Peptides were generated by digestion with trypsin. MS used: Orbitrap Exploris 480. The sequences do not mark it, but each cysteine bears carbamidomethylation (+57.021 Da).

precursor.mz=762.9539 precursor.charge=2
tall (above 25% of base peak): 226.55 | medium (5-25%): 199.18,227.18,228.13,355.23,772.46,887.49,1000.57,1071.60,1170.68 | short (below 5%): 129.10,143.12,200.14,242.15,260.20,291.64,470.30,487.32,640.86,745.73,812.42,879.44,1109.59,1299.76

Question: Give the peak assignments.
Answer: [(260.20, "y2"), (487.32, "y4"), (772.46, "y7"), (887.49, "y8"), (1000.57, "y9"), (1071.60, "y10"), (1170.68, "y11"), (227.18, "b2"), (355.23, "b3"), (129.10, "y1-H2O"), (470.30, "y4-NH3"), (640.86, "y12-H2O++"), (199.18, "a2")]

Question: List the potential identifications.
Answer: IIQVALDGLDNILK (confidence 0.99)

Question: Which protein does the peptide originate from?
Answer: Importin subunit alpha (DAEQUDRAFT_742450, A0A165UM66, Daedalea quercina), residues 427 to 440 (other genes whose proteins hold it: 1).

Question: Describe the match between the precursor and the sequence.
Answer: Computed m/z 762.9534, giving +0.6 ppm error.

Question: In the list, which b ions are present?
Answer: b2 and b3.

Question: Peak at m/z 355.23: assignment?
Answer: At m/z 355.23: b3, corresponding to the first 3 residues (IIQ), charge 1+.